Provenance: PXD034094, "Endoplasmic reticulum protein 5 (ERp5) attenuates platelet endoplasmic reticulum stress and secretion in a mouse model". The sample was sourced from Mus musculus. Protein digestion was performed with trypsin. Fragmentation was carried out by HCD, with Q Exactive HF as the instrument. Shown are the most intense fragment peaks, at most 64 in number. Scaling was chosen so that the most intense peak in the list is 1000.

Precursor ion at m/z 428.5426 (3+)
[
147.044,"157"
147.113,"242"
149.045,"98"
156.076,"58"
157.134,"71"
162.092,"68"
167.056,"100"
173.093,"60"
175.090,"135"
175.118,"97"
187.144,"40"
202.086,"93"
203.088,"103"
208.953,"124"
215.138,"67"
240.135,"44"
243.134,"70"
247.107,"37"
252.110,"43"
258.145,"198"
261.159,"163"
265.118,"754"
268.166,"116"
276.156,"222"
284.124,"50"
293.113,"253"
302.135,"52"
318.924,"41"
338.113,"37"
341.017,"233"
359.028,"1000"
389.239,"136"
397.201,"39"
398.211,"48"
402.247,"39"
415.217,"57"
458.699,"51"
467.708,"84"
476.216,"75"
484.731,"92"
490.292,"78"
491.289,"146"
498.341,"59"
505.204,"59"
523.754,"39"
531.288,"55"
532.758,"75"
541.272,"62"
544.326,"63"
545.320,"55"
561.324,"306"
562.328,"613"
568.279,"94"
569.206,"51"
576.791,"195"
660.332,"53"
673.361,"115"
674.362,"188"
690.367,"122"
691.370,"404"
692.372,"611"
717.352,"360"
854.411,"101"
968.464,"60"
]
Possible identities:
- MALNHGEEQVR [near certain]
Calculated mass: 1282.6088 Da
Matched intensity: 16%
Bonds covered: 9 of 10
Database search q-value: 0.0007
Protein match: Bisphosphoglycerate mutase (Bpgm, P15327)
Residues: 103-113
Protein's organism: Mus musculus
Observed mass: 1282.606 Da
Order not shown by the fragments: Q9-V10
Marked peaks:
[
147.044,"157" <unknown>
147.113,"242" <unknown>
149.045,"98" <unknown>
156.076,"58" <unknown>
157.134,"71" <unknown>
162.092,"68" <unknown>
167.056,"100" <unknown>
173.093,"60" <unknown>
175.090,"135" <a2>
175.118,"97" <y1>
187.144,"40" <unknown>
202.086,"93" <unknown>
203.088,"103" <b2>
208.953,"124" <unknown>
215.138,"67" <unknown>
240.135,"44" <unknown>
243.134,"70" <unknown>
247.107,"37" <unknown>
252.110,"43" <unknown>
258.145,"198" <unknown>
261.159,"163" <unknown>
265.118,"754" <unknown>
268.166,"116" <unknown>
276.156,"222" <unknown>
284.124,"50" <unknown>
293.113,"253" <unknown>
302.135,"52" <unknown>
318.924,"41" <unknown>
338.113,"37" <unknown>
341.017,"233" <unknown>
359.028,"1000" <unknown>
389.239,"136" <unknown>
397.201,"39" <unknown>
398.211,"48" <unknown>
402.247,"39" <y3>
415.217,"57" <unknown>
458.699,"51" <unknown>
467.708,"84" <unknown>
476.216,"75" <y8-NH3 2+>
484.731,"92" <y8 2+>
490.292,"78" <unknown>
491.289,"146" <unknown>
498.341,"59" <unknown>
505.204,"59" <unknown>
523.754,"39" <unknown>
531.288,"55" <y4>
532.758,"75" <y9-NH3 2+>
541.272,"62" <y9 2+>
544.326,"63" <unknown>
545.320,"55" <unknown>
561.324,"306" <unknown>
562.328,"613" <unknown>
568.279,"94" <y10-NH3 2+>
569.206,"51" <unknown>
576.791,"195" <y10 2+>
660.332,"53" <y5>
673.361,"115" <unknown>
674.362,"188" <unknown>
690.367,"122" <unknown>
691.370,"404" <unknown>
692.372,"611" <unknown>
717.352,"360" <y6>
854.411,"101" <y7>
968.464,"60" <unknown>
]